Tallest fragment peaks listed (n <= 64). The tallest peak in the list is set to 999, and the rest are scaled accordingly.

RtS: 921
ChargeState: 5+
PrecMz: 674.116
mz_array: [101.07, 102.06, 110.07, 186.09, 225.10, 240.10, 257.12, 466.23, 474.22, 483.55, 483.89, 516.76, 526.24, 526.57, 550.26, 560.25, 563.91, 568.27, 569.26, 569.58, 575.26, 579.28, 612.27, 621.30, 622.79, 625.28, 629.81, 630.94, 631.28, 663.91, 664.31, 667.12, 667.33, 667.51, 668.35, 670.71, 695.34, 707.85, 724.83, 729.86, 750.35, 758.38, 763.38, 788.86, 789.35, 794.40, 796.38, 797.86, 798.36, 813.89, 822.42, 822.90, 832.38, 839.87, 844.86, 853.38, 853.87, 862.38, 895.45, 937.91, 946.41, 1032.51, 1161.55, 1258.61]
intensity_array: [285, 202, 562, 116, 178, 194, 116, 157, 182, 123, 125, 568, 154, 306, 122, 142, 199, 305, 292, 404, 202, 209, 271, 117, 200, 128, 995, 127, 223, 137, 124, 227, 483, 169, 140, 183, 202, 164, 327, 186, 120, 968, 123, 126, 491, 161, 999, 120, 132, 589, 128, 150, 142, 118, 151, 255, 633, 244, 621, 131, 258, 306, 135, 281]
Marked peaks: a1 101.07, y1-18 102.06, Imm-H 110.07, internal GQ 186.09, b2-17 240.10, b2 257.12, y8^2+ 516.76, y4-18 550.26, y4 568.27, b15^3+ 575.26, y10-17^2+ 621.30, y10^2+ 629.81, y11-18^2+ 664.31, y5 667.33, precursor-17^5+ 670.71, b13-17^2+ 724.83, y12^2+ 729.86, y13^2+ 758.38, b14-18^2+ 788.86, b14-17^2+ 789.35, y6 796.38, b14^2+ 797.86, b14^2+ isotope 798.36, y14-17^2+ 813.89, y14^2+ 822.42, b15-18^2+ 853.38, b15-17^2+ 853.87, b15^2+ 862.38, y7 895.45, b17-17^2+ 946.41, y8 1032.51, y9 1161.55, y10 1258.61
Rank 1: QQLHGQEQGHHGQEEQGLSPEHVEVYERT [90%]
Modifications: none
Theoretical neutral mass: 3365.5410 Da
Bond coverage: 12 of 28
Measured neutral mass: 3365.544 Da
Order not fixed by the main ion series: L3-E14, L18-S19, Y26-T29

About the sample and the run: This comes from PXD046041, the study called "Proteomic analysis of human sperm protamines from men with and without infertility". The sample was prepared from Homo sapiens. Sample details: material: sperm; extract: acid-extracted protamines, gel bands of protamine 1 and 2. The proteins had been digested by trypsin. Instrument: Orbitrap Fusion Lumos.